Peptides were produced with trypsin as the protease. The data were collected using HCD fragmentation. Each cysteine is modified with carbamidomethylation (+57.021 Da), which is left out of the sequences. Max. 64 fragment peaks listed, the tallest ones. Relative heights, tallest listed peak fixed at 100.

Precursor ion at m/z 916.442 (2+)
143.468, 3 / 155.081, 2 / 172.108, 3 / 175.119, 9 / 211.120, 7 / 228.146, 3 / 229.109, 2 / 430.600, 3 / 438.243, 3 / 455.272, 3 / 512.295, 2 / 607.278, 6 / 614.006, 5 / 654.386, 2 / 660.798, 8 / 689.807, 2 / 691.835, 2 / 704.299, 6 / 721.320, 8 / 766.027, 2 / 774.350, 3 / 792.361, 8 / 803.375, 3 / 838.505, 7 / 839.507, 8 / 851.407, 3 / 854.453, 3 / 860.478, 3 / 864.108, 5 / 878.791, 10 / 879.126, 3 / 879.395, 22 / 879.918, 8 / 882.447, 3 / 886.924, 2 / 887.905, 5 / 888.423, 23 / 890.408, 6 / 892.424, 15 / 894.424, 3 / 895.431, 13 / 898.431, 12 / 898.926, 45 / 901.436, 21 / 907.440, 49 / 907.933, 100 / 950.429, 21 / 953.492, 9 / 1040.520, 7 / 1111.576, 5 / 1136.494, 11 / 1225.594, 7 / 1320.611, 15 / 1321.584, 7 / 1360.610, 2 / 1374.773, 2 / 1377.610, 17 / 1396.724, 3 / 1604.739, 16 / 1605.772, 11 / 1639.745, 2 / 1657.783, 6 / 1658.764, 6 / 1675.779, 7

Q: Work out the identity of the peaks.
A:
- 175.119: y1
- 607.278: y7
- 721.320: y8
- 792.361: y9
- 879.395: y10
- 950.429: y11
- 1136.494: y12
- 1320.611: y14
- 660.798: y14(2+)
- 1377.610: y15
- 774.350: y17(2+)
- 1604.739: y18
- 228.146: b2
- 455.272: b5
- 512.295: b6
- 882.447: b9
- 953.492: b10
- 1040.520: b11
- 1111.576: b12
- 1225.594: b13
- 1657.783: b19
- 704.299: y8-NH3
- 1360.610: y15-NH3
- 211.120: b2-NH3
- 438.243: b5-NH3
- 1639.745: b19-H2O
- 907.440: p-H2O(2+)
- 907.933: p-NH3(2+)
- 155.081: internal GP

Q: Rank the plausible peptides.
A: GR(me)GGLGPSWASANSGSGGSR
Probability correct: 99%
Lower-ranked matches: -

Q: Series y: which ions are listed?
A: y1, y7, y8, y9, y10, y11, y12, y14, y15, y17 and y18.

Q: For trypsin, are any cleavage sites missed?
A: Missed cleavages: none.

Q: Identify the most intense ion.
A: Ion: p-NH3(2+). m/z: 907.933. Corresponds to the whole peptide after loss of ammonia.

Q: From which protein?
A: Protein virilizer homolog (VIRMA, Q69YN4), residues 1774 to 1793.